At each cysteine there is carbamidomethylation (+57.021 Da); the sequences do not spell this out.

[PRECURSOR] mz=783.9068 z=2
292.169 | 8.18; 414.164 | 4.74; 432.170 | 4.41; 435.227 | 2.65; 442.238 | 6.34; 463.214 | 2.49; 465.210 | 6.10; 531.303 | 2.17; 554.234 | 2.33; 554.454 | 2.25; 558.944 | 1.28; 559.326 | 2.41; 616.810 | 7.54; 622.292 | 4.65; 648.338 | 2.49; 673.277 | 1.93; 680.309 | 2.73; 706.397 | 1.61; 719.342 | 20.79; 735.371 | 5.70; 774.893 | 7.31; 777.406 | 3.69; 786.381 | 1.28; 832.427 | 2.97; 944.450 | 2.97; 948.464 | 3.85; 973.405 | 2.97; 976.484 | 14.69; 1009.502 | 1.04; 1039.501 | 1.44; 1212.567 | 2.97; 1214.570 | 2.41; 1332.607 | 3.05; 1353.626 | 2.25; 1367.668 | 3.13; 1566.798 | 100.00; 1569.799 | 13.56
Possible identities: {"ADIYKGSIPADFGGR": "90%"}
PTMs: none; Theoretical neutral mass: 1565.7838 Da; Error: +9.7 ppm; Share of listed intensity explained: 23%; Backbone bonds with an ion: 6 of 14; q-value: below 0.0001; Protein: TonB-dependent Receptor Plug Domain (SAMN05444388_101504, A0A1M5GPF1); Protein positions: 347-361; Taxon: Flavobacterium johnsoniae; Observed mass: 1565.799 Da; Stretches of unproven order: A1-Y4, A10-R15
Matched peaks: 622.292 is y6; 719.342 is y7; 832.427 is y8; 976.484 is y10; 463.214 is b4; 648.338 is b6; 735.371 is b7; 774.893 is precursor-H2O^2+

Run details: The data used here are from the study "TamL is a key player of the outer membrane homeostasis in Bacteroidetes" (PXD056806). The sample analysed here came from Flavobacterium johnsoniae. Sample conditions: medium: CYE medium. Protease used: trypsin. Instrument used: timsTOF Pro.